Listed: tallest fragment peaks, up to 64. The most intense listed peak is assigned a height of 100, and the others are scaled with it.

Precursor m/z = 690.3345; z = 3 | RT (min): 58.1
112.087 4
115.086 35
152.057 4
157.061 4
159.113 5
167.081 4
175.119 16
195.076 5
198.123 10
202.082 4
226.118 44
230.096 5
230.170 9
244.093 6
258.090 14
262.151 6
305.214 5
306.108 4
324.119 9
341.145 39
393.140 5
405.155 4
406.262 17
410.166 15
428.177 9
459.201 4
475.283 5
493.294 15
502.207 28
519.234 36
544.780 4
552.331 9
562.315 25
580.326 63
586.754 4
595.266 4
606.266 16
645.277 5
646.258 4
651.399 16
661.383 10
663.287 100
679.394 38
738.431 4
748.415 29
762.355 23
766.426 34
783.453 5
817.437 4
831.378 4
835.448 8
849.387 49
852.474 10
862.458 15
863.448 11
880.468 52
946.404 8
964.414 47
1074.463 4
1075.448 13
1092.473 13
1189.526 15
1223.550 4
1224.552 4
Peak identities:
112.087  imm. R-NH3
175.119  y1
198.123  PQ-CO internal
202.082  SN internal
226.118  PQ internal
230.096  PC(+57.02)-CO internal
244.093  QD internal
258.090  PC(+57.02) internal
262.151  y2
305.214  whole tag
341.145  PQD internal
405.155  y3-NH3
406.262  b1
428.177  PQDS internal
475.283  b2-H2O
493.294  b2
502.207  y4-NH3
519.234  y4
552.331  a3
562.315  b3-H2O
580.326  b3
586.754  y11-NH3++
595.266  y11++
606.266  y5
645.277  y6-H2O
646.258  y6-NH3
651.399  a4
661.383  b4-H2O
663.287  y6
679.394  b4
738.431  a5
748.415  b5-H2O
762.355  y7
766.426  b5
831.378  y8-H2O
849.387  y8
852.474  a6
862.458  b6-H2O
863.448  b6-NH3
880.468  b6
946.404  y9-H2O
964.414  y9
1074.463  y10-H2O
1075.448  y10-NH3
1092.473  y10
1189.526  y11
Top candidate: (+304.21)-TSSVSNPQDSVGSPC(+57.02)SR (99%)
Mods: a TMTpro tag on the N-terminus and carbamidomethylation on C15; Molecular formula: C76[13C]7H138N24[15N]2O33S; Calculated mass: 2067.9816 Da; Share of listed intensity explained: 87%; Backbone bonds with an ion: 15 of 16; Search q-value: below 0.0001; Observed mass: 2067.982 Da; Residues whose order the peaks leave open: P14-C15

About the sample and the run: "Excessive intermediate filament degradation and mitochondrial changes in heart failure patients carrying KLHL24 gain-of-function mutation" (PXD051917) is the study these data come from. The sample originates from Homo sapiens. Proteins were cut into peptides with trypsin. Instrument: Orbitrap Exploris 480, HCD.